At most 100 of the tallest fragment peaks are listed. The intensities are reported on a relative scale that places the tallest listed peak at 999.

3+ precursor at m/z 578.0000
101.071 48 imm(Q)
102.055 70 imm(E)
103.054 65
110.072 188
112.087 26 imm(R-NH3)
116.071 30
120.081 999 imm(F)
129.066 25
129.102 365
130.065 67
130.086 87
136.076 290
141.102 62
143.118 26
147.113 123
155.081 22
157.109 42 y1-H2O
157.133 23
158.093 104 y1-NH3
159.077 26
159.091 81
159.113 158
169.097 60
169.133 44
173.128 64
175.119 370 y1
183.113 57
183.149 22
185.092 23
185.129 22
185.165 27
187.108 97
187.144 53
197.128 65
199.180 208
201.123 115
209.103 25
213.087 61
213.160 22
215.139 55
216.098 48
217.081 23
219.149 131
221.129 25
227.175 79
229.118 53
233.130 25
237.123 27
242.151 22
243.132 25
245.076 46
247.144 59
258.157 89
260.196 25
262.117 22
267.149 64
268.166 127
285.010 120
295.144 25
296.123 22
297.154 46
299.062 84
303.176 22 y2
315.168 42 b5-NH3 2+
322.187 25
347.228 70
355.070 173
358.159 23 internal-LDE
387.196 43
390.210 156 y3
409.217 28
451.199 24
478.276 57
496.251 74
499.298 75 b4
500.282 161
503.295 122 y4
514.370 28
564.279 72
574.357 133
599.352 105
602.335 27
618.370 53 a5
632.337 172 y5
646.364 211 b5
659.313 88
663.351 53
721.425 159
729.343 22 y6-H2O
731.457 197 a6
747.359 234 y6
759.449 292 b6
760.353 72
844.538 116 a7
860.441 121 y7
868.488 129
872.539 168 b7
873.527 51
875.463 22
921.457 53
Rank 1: RIQTFLLLDEISQR - probable
Elemental formula: C77H130N22O23 | Calculated monoisotopic mass: 1730.9679 Da | From protein: ATP-binding cassette sub-family C member 4 (ABCC4, O15439) | Species: Homo sapiens | Stretches of unproven order: R1-T4

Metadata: The sample originates from Homo sapiens. Recorded for this sample: strain: HUVEC (primary human umbilical vein endothelial cells); material: endothelial cells; treatment: interleukin 1-beta; extract: cytoplasmic fraction; method: Q Exactive, data-dependent acquisition, label-free. Proteins were cut into peptides with trypsin. Fragmentation = HCD.